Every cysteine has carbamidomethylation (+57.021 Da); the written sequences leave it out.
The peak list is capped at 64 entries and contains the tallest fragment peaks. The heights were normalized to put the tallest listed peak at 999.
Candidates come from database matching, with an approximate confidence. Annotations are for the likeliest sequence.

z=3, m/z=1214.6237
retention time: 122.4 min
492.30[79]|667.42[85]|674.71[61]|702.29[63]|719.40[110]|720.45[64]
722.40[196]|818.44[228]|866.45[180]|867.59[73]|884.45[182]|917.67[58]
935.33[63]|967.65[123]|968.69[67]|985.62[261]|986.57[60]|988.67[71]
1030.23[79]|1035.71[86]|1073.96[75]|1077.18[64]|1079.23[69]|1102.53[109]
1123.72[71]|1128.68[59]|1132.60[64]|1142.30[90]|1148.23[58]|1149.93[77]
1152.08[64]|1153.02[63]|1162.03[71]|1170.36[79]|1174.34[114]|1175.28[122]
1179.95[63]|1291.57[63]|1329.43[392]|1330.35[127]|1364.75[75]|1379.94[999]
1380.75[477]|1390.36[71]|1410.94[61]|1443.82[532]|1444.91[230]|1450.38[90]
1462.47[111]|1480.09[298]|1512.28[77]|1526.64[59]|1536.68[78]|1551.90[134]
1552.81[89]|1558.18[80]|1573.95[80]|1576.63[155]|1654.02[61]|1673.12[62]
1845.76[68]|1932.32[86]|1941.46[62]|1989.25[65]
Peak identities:
y4 492.30
b8-NH3 667.42
y6-NH3 702.29
y6 719.40
y6 isotope 720.45
y14 2+ 722.40
y7 818.44
b10-H2O 866.45
b10-H2O isotope 867.59
b10 884.45
y8 917.67
y19 2+ 935.33
b11-H2O 967.65
b11-H2O isotope 968.69
b11 or y20 2+ 985.62
y9 988.67
y23 2+ 1152.08
y11 1174.34
y27 2+ 1329.43
y28 2+ 1379.94
b16 1410.94
y14 1443.82
y14 isotope 1444.91
b32 2+ 1462.47
y30 2+ 1480.09
b33 2+ 1526.64
y32 2+ 1558.18
b17 1573.95
y16 1654.02
b18 1673.12
b22 1989.25
Possible identities:
- AGNDGLGVTVTPGTVAYVTTGGPIPDGADAVVQVEDTK: probable, 90%
Modified residues: none; Molecular formula: C157H253N41O58; Precursor mass error: +10.6 ppm; Matched intensity: 62%; Cleavages seen: 18 of 37; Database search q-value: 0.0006

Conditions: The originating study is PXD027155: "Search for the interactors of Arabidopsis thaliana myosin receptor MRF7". Sample origin: Arabidopsis thaliana. Experimental condition: strain: Col-0; material: whole seedlings; genotype: overexpression of GFP-ΔMRF7 (lacking DUF593); treatment: GFP-Trap pull-down; time: 2 weeks; medium: half-strength MS agar; extract: GFP-Trap co-immunoprecipitate, in-gel trypsin digest. The digest was prepared with trypsin. Instrument: LTQ Orbitrap Velos; fragmentation: CID. Fragment masses are of low resolution, good to about 0.5 m/z.